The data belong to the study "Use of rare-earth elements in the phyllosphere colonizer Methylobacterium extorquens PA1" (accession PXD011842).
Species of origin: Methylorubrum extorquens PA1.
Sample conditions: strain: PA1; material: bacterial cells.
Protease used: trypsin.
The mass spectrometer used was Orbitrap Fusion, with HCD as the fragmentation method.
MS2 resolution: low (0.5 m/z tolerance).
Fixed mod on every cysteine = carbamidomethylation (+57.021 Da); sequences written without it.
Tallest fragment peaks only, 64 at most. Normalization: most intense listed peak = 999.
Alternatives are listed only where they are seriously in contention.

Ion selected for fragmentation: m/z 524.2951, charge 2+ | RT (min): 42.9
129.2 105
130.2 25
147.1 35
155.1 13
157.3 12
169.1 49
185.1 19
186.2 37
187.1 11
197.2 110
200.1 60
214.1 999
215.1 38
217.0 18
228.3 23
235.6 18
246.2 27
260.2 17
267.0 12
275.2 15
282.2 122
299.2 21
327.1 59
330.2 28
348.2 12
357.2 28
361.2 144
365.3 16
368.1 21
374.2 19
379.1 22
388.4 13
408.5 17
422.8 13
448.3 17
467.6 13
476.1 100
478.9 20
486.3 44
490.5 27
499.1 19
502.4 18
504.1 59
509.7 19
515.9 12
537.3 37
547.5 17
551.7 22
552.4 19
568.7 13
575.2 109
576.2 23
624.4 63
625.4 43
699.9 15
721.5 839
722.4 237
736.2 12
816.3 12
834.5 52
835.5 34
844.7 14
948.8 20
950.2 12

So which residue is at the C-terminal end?
Lysine, written K.

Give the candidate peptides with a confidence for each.
VNIPSYQVK
Assignment confidence: secure, 99%

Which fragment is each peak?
{"b2": 214.1, "y6": 721.5, "y6 isotope": 722.4, "y6²⁺": 361.2, "b2-NH3": 197.2, "y1-H2O": 129.2, "y5": 624.4, "b3": 327.1, "y7": 834.5, "y4": 537.3, "a2": 186.2, "y1": 147.1, "y7 isotope": 835.5, "y3-NH3": 357.2, "y2": 246.2, "y2-H2O": 228.3, "a3": 299.2}